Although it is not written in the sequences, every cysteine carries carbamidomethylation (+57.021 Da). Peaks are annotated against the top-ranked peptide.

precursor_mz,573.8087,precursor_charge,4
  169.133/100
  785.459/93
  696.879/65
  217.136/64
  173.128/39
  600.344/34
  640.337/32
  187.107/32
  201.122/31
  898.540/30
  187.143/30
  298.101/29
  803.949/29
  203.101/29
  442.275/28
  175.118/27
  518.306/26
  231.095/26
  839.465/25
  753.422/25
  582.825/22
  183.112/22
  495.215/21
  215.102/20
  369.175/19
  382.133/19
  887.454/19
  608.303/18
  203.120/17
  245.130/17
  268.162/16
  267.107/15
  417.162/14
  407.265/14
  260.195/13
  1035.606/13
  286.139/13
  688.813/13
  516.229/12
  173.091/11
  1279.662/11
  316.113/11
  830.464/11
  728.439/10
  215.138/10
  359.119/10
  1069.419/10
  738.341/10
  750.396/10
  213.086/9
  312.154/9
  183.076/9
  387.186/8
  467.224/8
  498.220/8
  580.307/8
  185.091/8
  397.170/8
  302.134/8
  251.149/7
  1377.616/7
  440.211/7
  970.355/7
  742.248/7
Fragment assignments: 175.118 [y1 +R], 442.275 [y4 +PVA], 600.344 [y6 +GT], 728.439 [y7 +K], 785.459 [y8 +G], 898.540 [y9 +I], 1035.606 [y10 +H], 518.306 [y10++], 582.825 [y11++ +E], 1279.662 [y12 +D], 640.337 [y12++], 696.879 [y13++ +L], 753.422 [y14++ +I], 803.949 [y15++ +T], 839.465 [y16++ +A], 201.122 [b2 +VT], 516.229 [b5 +EAD], 830.464 [y16-H2O++], 183.112 [b2-H2O], 312.154 [b3-H2O], 498.220 [b5-H2O], 173.128 [a2], 173.091 [int. AT], 187.107 [int. DV-CO], 187.143 [int. TI-CO], 203.101 [int. TE-CO], 213.086 [int. TE-H2O], 215.102 [int. DV], 215.138 [int. TI], 231.095 [int. TE], 251.149 [int. HI], 267.107 [int. EH], 268.162 [int. PVA], 286.139 [int. ADV], 298.101 [int. EAD-H2O], 302.134 [int. TEA], 316.113 [int. EAD], 382.133 [int. DEH], 387.186 [int. DVAT], 417.162 [int. TEAD], 495.215 [int. LDEH]
Ranking:
1. VTEADVATILDEHIGKGTPVAR, probability 0.99
Modifications: none
Elemental formula: C99H166N28O34
Calculated mass: 2291.2121 Da
Precursor mass error: -2.8 ppm
Matched intensity: 70%
Bond coverage: 15 of 21
Measured neutral mass: 2291.206 Da

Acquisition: The sample derives from Nitrospira moscoviensis. Experimental condition: run type: fraction series; strain: M-1; genome: NZ_CP011801.1; material: cells; medium: NOB mineral salts medium with nitrite; setting: membrane bioreactor, steady state; extract: soluble protein fraction, high pH reversed-phase fractionated; fraction: high pH fraction 6. Proteins were digested with trypsin. Mass spectrometer: Q Exactive.